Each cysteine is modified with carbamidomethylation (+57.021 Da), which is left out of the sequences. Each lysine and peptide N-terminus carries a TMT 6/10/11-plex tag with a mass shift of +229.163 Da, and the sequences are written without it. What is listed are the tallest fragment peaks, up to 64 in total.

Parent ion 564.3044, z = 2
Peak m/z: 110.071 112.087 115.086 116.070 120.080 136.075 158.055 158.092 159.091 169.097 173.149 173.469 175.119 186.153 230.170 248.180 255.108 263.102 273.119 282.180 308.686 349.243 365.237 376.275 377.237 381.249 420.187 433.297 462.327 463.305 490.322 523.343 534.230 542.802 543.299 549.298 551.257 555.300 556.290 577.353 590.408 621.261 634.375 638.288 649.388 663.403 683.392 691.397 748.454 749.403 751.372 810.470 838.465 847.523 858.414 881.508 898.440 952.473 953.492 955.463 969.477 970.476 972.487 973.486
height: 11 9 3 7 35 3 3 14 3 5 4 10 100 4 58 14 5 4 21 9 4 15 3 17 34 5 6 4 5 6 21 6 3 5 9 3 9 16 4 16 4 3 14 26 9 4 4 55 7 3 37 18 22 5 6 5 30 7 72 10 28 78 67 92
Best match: FLSGGFDR (prob. 99%)
Formula: C49[13C]4H79N12[15N]O14 | Monoisotopic mass: 1126.5974 Da | Error: -2.8 ppm | Matched intensity: 55% | Source protein: Uncharacterized protein (CTHT_0017830, G0S2N1) | Protein positions: 311-318 | Neutral mass: 1126.594 Da | Residues whose order the peaks leave open: none
Marked peaks:
112.087  imm R-NH3
120.080  imm F
158.092  y1-NH3
175.119  y1
230.170  whole tag
263.102  int(FD)
273.119  y2-NH3
349.243  a1
377.237  b1
420.187  y3-NH3
462.327  a2
490.322  b2
534.230  y5-NH3
551.257  y5
555.300  parent-H2O^2
577.353  b3
621.261  y6-NH3
634.375  b4
638.288  y6
663.403  a5
691.397  b5
751.372  y7
810.470  a6
838.465  b6
953.492  b7

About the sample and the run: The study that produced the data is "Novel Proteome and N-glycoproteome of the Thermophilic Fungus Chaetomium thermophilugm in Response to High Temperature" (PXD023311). Sample: Thermochaetoides thermophila. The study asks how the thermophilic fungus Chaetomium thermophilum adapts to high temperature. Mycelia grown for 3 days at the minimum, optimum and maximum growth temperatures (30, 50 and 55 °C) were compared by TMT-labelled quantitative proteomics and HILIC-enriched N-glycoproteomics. Sample conditions: strain: CGMCC 3.17990; material: mycelium; medium: CCM medium; time: 3 days growth; temperature: 30, 50 and 55 °C mixed in one TMT set; fraction: 16. Protease used: trypsin. The peptide ions were fragmented by HCD; the mass spectrometer was Q Exactive Plus.